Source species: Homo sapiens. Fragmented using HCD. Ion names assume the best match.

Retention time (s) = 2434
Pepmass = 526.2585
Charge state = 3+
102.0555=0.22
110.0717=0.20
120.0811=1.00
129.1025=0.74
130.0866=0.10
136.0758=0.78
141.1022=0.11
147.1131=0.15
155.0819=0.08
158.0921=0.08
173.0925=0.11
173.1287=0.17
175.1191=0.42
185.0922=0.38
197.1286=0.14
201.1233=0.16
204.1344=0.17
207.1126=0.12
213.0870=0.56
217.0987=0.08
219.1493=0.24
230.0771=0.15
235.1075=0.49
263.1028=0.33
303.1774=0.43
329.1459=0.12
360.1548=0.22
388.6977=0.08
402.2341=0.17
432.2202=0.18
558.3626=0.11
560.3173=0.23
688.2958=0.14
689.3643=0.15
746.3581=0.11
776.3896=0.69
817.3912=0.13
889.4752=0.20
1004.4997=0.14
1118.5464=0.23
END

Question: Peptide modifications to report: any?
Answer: Nope.

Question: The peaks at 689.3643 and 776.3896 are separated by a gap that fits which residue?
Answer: A gap of 87.0253 fits serine (S), residue mass 87.0320.

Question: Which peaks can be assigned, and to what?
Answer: 102.0555 = Imm-E, 120.0811 = Imm-F, 158.0921 = y1-NH3, 173.1287 = int. IS-CO, 175.1191 = y1, 185.0922 = a2, 201.1233 = int. IS, 213.0870 = b2, 230.0771 = int. ND, 235.1075 = int. DF-CO, 263.1028 = int. DF, 303.1774 = y2, 329.1459 = int. VND, 360.1548 = b3, 388.6977 = y6(2+), 432.2202 = y3, 560.3173 = y4, 688.2958 = b6, 689.3643 = y5, 776.3896 = y6, 889.4752 = y7, 1004.4997 = y8, 1118.5464 = y9

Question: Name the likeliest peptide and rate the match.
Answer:
1. PDFVNDISEKEQR (high)